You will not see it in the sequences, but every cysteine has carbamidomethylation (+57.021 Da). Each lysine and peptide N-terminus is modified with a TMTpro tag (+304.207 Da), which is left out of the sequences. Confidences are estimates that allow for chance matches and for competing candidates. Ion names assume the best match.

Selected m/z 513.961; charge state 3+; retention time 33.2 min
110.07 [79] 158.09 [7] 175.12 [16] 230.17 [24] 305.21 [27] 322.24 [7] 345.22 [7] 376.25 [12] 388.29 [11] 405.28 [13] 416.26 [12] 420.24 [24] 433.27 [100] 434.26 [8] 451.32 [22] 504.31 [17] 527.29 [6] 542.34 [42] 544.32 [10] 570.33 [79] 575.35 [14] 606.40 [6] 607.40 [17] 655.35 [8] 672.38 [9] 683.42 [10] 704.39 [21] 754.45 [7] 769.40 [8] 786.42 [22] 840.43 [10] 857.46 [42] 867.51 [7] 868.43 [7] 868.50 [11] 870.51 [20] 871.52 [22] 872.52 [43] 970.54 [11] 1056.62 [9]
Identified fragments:
433.27  b1
570.33  b2
110.07  H immonium
542.34  a2
857.46  y8
305.21  intact tag
786.42  y7
175.12  y1
405.28  a1
416.26  y4
970.54  y9
840.43  y8-NH3
544.32  y5
683.42  b3
672.38  y6
769.40  y7-NH3
655.35  y6-NH3
754.45  b4
158.09  y1-NH3
345.22  y3
527.29  y5-NH3
Candidate peptides:
1) QHLANQQALGR	near certain, 99%
Calculated monoisotopic mass: 1538.8602 Da | Protein: Laminin subunit beta-2 (Lamb2, Q61292) | Position in protein: 1383-1393 | Species: Mus musculus | Measured neutral mass: 1538.861 Da | Stretches of unproven order: L9-G10

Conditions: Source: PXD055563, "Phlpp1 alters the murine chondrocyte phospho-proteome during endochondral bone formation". organism=Mus musculus. Experimental condition: material: chondrocytes; extract: total protein (unenriched); fraction: 01. The peptides result from digestion with trypsin. The instrument was Orbitrap Fusion Lumos.